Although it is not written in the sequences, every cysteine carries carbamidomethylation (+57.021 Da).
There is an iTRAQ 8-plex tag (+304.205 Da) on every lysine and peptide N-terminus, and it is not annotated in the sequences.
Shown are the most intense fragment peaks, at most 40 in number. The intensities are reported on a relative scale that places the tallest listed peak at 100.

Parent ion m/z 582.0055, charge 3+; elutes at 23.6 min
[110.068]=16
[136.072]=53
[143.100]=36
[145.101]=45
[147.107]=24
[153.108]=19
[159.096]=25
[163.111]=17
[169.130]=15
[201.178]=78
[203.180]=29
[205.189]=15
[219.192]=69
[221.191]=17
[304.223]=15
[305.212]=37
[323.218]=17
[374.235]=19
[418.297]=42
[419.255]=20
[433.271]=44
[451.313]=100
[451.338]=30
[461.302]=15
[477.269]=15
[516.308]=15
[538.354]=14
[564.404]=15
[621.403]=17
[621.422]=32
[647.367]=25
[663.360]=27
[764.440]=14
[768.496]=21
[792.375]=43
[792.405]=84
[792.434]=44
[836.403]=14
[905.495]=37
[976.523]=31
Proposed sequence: QTEELAFGLK [99%]
Elemental formula: C65[13C]14H130N18[15N]2O23 | Precursor error: -4.7 ppm | Matched intensity: 38% | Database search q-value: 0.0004 | Observed mass: 1742.995 Da
Peaks accounted for:
[110.068]=16 <?>
[136.072]=53 <?>
[143.100]=36 <?>
[145.101]=45 <?>
[147.107]=24 <?>
[153.108]=19 <?>
[159.096]=25 <?>
[163.111]=17 <?>
[169.130]=15 <?>
[201.178]=78 <?>
[203.180]=29 <?>
[205.189]=15 <?>
[219.192]=69 <?>
[221.191]=17 <?>
[304.223]=15 <?>
[305.212]=37 <cleaved tag>
[323.218]=17 <?>
[374.235]=19 <?>
[418.297]=42 <?>
[419.255]=20 <?>
[433.271]=44 <b1+>
[451.313]=100 <y1+>
[451.338]=30 <?>
[461.302]=15 <?>
[477.269]=15 <?>
[516.308]=15 <b2-H2O+>
[538.354]=14 <?>
[564.404]=15 <y2+>
[621.403]=17 <?>
[621.422]=32 <y3+>
[647.367]=25 <y9-H2O++>
[663.360]=27 <b3+>
[764.440]=14 <?>
[768.496]=21 <y4+>
[792.375]=43 <?>
[792.405]=84 <b4+>
[792.434]=44 <?>
[836.403]=14 <?>
[905.495]=37 <b5+>
[976.523]=31 <b6+>

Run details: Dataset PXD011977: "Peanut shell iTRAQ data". Species sampled: Arachis hypogaea. Sample details: run type: fraction series; material: shell; extract: high-pH reversed-phase peptide fraction; itraq channels: mixed treatment conditions. Proteins were proteolysed with trypsin. The mass spectrometer was TripleTOF 5600.